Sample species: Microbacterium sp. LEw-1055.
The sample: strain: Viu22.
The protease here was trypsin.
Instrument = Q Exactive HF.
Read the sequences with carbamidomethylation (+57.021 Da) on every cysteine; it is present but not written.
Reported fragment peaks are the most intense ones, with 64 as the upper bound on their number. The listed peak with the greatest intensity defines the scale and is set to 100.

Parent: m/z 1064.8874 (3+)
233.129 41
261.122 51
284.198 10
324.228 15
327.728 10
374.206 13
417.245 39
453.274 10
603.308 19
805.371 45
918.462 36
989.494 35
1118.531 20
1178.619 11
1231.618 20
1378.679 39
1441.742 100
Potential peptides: {"VLAADGSLAHTAAAEPYLPIIEALSDADLER": "fairly confident, 90%"}
Elemental formula: C141H226N36O48; Theoretical neutral mass: 3191.6350 Da; Matched intensity: 98%; Neutral mass: 3191.640 Da; Order not shown by the fragments: V1-A3, A4-A13, A14-E15, P16-L18, P19-I20, S25-D26, A27-D28, L29-R31
What each peak is: y3 at 417.25, y5 at 603.31, y7 at 805.37, y8 at 918.46, y9 at 989.49, y10 at 1118.53, y11 at 1231.62, y13 at 1441.74, b3 at 284.20, b13 at 1178.62, b15 at 1378.68, int(PY-28) at 233.13, int(PY) at 261.12, int(LPI) at 324.23, int(PYL) at 374.21, int(PIIE) at 453.27